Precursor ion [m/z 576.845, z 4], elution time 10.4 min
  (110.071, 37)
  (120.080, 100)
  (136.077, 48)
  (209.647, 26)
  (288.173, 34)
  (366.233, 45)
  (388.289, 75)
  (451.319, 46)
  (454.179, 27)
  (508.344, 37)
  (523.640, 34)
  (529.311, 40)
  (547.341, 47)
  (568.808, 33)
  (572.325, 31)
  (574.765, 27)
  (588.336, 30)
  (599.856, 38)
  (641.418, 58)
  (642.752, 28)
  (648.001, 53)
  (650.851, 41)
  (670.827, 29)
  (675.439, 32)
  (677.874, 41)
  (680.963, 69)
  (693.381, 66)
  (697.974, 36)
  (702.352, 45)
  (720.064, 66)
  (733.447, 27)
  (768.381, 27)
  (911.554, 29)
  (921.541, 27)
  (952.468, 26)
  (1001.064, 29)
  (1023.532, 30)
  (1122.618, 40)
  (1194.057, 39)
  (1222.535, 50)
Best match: [TMTpro]-DVDFELIK[TMTpro]VEGK[TMTpro]
Probability correct: 0.90
PTMs: a TMTpro tag on the N-terminus, a TMTpro tag on K8 and a TMTpro tag on K12
Molecular formula: C87[13C]21H177N17[15N]6O30
Calculated monoisotopic mass: 2303.3558 Da
Share of listed intensity explained: 19%
Cleavages seen: 4 of 11
Protein match: T-complex protein 1 subunit epsilon (CCT5, P48643)
Position in protein: 203-214
Taxon: Homo sapiens
Fragment annotation: 120.08 (imm. F), 451.32 (y1), 508.34 (y2), 641.42 (y6^2+), 697.97 (y7^2+), 1023.53 (b6)

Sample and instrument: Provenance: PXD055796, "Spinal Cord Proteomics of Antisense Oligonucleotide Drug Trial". organism=Homo sapiens. Experimental condition: run type: fraction series; material: spinal cord tissue; extract: high-pH reversed-phase peptide fraction; fraction: 87. Proteins were cut into peptides with trypsin. Mass spectrometer Orbitrap Astral, fragmentation HCD.